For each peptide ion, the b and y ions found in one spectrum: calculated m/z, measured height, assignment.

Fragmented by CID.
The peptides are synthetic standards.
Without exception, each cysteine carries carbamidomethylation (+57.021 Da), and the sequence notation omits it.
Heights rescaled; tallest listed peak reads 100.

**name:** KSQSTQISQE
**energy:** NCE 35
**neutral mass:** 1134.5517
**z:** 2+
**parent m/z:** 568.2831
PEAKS
	216.134  14 b2
	276.119  12 y2
	344.193  7 b3
	363.151  44 y3
	387.211  4 b7^2+
	430.727  7 b8^2+
	431.225  6 b4
	476.235  31 y4
	494.757  51 b9^2+
	532.273  18 b5
	604.294  12 y5
	660.331  24 b6
	705.341  6 y6
	773.415  100 b7
	792.373  7 y7
	860.447  33 b8
	920.432  3 y8
	988.506  25 b9
	1007.464  2 y9
$$$$

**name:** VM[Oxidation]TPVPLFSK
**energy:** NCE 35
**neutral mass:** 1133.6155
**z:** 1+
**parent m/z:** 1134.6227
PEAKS
	381.213  5 y3
	445.212  6 b4
	494.297  2 y4
	544.280  3 b5
	591.350  100 y5
	641.333  4 b6
	690.419  4 y6
	754.417  5 b7
	787.471  41 y7
	888.519  21 y8
	901.485  10 b8
	988.517  6 b9
	1035.554  2 y9
$$$$

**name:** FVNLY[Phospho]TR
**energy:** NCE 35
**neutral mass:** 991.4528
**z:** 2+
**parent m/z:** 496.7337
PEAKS
	247.144  25 b2
	276.167  5 y2
	361.187  15 b3
	373.665  9 y5^2+
	423.199  3 y6^2+
	474.271  10 b4
	519.196  27 y3
	632.280  17 y4
	717.301  4 b5
	746.323  100 y5
	845.392  2 y6
$$$$